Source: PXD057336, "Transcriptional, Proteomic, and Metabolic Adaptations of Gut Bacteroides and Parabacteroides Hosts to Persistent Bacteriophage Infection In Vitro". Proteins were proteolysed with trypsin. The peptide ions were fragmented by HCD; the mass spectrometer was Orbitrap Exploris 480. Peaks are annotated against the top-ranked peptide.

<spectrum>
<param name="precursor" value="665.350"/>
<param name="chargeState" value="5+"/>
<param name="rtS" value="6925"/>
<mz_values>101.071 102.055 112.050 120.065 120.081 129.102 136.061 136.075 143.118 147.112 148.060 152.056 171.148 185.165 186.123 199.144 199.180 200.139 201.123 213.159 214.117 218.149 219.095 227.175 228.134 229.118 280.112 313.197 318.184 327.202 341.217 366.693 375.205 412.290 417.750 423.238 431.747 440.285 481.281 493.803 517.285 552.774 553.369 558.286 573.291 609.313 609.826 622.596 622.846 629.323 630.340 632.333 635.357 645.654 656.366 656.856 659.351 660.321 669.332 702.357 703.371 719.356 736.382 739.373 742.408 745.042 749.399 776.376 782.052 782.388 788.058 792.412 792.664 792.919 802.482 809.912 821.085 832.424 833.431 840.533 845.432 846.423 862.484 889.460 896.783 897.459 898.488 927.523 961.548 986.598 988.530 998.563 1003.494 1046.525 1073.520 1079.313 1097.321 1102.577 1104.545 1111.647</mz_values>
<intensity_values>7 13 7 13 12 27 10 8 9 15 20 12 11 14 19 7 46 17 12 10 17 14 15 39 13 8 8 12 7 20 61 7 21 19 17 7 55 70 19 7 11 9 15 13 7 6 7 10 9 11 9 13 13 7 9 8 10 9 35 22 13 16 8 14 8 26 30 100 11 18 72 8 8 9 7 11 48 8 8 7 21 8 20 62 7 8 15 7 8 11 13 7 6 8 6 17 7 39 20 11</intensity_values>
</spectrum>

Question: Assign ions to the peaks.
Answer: [(788.058, "y21^3"), (431.747, "b8^2"), (821.085, "y22^3"), (669.332, "y18^3"), (749.399, "b7"), (129.102, "a2"), (745.042, "y20^3"), (702.357, "y19^3"), (375.205, "b7^2"), (327.202, "internal-NLV"), (862.484, "b8"), (481.281, "b9^2"), (200.139, "y2-H2O"), (147.112, "y1"), (218.149, "y2"), (102.055, "imm E"), (703.371, "y6"), (635.357, "b6"), (632.333, "y5"), (201.123, "y2-NH3"), (313.197, "b3"), (552.774, "y10^2"), (961.548, "b9"), (136.075, "imm Y"), (833.431, "y7 isotope"), (846.423, "y15^2"), (832.424, "y7"), (366.693, "b7-NH3^2"), (318.184, "b6^2"), (609.826, "b11^2"), (423.238, "b8-NH3^2"), (896.783, "y24^3"), (645.654, "y17^3"), (101.071, "imm Q"), (609.313, "y11^2"), (1003.494, "y18^2")]

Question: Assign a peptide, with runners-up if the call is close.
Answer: GVRPPQNLVEQVASRPYDVLNSAEAREEAK
Confidence: high
Likely interfering peptide: IINVLGSDGKLAE, 2+, precursor 664.88. Ions: y1 148.060, y2 219.095, b2 227.175, b3 341.217, b4 440.285, b5 553.369, y7 719.356, y8 776.376, y9 889.460, y10 988.530, y11 1102.577